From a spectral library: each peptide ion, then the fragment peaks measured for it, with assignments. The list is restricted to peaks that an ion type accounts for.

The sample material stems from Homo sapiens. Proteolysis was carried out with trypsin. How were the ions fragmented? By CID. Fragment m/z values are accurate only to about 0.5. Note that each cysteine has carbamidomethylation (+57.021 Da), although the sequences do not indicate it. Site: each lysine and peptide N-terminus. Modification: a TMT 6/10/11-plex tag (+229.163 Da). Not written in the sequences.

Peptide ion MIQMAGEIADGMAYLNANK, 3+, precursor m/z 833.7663
[376.32, 16] y1 | [473.31, 6] y2-NH3 | [490.33, 30] y2 | [491.50, 8] y2 isotope |
[561.39, 17] y3 | [587.72, 11] b9^2+ | [658.30, 14] y4-NH3 | [674.11, 73] b11^2+ |
[733.25, 6] b4 | [739.72, 51] b12^2+ | [771.40, 11] y5-NH3 | [775.22, 98] b13^2+ |
[788.40, 25] y5 | [789.48, 12] y5 isotope | [804.32, 8] b5 | [856.81, 61] b14^2+ |
[913.36, 36] b15^2+ | [934.43, 11] y6-NH3 | [935.59, 6] y6-NH3 isotope | [951.42, 18] y6 |
[1005.95, 100] b17^2+ | [1022.44, 9] y7 | [1103.54, 7] b8 | [1174.58, 7] b9
Assignment confidence: 0.99